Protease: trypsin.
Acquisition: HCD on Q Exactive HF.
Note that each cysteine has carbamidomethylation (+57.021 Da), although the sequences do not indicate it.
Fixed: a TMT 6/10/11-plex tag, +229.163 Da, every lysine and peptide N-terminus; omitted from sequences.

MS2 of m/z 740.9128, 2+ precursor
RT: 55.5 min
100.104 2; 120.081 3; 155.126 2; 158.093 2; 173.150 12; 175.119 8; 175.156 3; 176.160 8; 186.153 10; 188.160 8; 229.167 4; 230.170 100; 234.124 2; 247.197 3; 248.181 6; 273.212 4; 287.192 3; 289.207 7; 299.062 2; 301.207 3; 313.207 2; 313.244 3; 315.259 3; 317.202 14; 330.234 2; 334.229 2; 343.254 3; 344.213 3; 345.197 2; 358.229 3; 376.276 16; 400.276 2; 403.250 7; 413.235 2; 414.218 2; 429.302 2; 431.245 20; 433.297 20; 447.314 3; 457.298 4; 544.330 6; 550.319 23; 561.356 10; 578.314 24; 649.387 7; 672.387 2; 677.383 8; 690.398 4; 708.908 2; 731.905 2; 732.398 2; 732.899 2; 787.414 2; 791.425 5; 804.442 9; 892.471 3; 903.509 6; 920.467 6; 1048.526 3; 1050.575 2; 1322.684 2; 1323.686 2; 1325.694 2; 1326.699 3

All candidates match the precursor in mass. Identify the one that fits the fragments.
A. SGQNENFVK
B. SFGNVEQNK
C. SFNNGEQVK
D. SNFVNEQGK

Option: D; peptide: SNFVNEQGK. The b and y ions that match come to 2 for A, 2 for B, 4 for C and 14 for D.

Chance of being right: 99%
Fragment ions:
Imm-F	120.081
cleaved tag	230.170
a1	289.207
b1	317.202
y1	376.276
a2	403.250
b2-H2O	413.235
b2-NH3	414.218
b2	431.245
y2	433.297
y3-NH3	544.330
a3	550.319
y3	561.356
b3	578.314
a4	649.387
y4-H2O	672.387
b4	677.383
y4	690.398
parent-H2O^2	731.905
parent-NH3^2	732.398
parent-NH3^2+i	732.899
y5-NH3	787.414
b5	791.425
y5	804.442
a6	892.471
y6	903.509
b6	920.467
b7	1048.526
y7	1050.575